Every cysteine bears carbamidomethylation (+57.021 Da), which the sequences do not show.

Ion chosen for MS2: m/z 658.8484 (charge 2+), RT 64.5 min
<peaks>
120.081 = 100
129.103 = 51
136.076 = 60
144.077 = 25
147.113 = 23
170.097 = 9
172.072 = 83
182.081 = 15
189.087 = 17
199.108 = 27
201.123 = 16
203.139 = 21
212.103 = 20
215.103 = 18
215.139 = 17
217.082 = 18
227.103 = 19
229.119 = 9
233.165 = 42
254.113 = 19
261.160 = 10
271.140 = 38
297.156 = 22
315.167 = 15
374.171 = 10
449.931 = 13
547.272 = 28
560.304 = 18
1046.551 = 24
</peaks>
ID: NGVPEFLNDLAK
Conf.: high
Precursor error: +3.8 ppm
Intensity explained: 65%
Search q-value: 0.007
Organism: Equus caballus
Neutral mass: 1315.682 Da
Stretches of unproven order: N1-G2, P4-L7, N8-A11
Fragment annotation:
| m/z | ion |
|---|---|
| 147.113 | y1+ |
| 560.304 | y5+ |
| 1046.551 | y9+ |
| 172.072 | b2+ |
| 271.140 | b3+ |
| 129.103 | y1-H2O+ |
| 201.123 | y2-NH3+ |
| 254.113 | b3-NH3+ |
| 144.077 | a2+ |
| 199.108 | internal PE-CO |
| 227.103 | internal PE |
| 229.119 | internal DL |
| 233.165 | internal FL-CO |
| 261.160 | internal FL |
| 374.171 | internal PEF |
| 120.081 | imm. F |

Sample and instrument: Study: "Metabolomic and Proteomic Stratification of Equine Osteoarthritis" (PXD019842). The sample analysed here came from Equus caballus. Recorded for this sample: material: synovial fluid; extract: ProteoMiner depleted. The protease used was trypsin. Acquired on Q Exactive.